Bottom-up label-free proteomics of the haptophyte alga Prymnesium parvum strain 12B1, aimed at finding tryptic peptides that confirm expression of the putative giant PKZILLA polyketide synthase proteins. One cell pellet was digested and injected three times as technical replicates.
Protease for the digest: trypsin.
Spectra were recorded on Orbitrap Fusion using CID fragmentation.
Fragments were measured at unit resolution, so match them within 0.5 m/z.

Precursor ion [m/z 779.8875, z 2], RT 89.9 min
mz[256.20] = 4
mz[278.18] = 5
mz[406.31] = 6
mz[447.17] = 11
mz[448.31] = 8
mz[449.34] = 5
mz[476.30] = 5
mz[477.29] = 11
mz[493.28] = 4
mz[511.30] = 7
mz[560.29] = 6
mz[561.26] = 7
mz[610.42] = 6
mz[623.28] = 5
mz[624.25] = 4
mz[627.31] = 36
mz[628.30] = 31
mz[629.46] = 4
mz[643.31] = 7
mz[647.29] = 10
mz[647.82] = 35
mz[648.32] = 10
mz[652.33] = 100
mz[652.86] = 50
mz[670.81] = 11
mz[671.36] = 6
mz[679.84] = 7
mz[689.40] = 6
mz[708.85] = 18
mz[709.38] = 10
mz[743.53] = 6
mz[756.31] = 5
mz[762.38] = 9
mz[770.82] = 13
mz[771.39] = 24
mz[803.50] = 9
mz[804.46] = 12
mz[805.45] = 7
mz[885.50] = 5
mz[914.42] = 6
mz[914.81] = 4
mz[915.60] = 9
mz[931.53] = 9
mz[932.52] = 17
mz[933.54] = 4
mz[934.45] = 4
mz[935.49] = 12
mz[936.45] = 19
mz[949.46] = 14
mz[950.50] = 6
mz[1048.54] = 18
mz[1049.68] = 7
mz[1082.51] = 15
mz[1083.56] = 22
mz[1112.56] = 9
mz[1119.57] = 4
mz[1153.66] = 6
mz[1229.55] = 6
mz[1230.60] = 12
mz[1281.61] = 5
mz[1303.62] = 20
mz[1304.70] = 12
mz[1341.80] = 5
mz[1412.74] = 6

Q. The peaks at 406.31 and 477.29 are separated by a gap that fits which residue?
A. For a gap of 70.98, the match is alanine (A), with residue mass 71.04.

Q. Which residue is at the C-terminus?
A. Lysine, K.

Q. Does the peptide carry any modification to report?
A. Nope.

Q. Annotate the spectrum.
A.
278.18,y2 +MK
406.31,y3 +Q
477.29,y4 +A
949.46,y8
1048.54,y9 +V
1119.57,y10 +A
560.29,y10++
1303.62,y12 +PS
652.33,y12++
708.85,y13++ +L
256.20,b3 +AAL
511.30,b6 +PSA
610.42,b7 +V
1082.51,b11
1153.66,b12 +A
1281.61,b13 +Q
1412.74,b14 +M
931.53,y8-H2O
932.52,y8-NH3
643.31,y12-H2O++
493.28,b6-H2O
770.82,parent-H2O++
933.54,y8-NH3 13C
950.50,y8 13C
1049.68,y9 13C
1304.70,y12 13C

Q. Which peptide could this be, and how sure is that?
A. AALPSAVDDELAQMK
Confidence: 99%
Other contenders: none in contention

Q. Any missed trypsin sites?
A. No.

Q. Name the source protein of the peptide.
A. PspA/IM30 family protein (AB1Y20_021106, A0AB34JJG1), residues 263 to 277.

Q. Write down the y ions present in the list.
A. y2, y3, y4, y8, y9, y10, y12 and y13.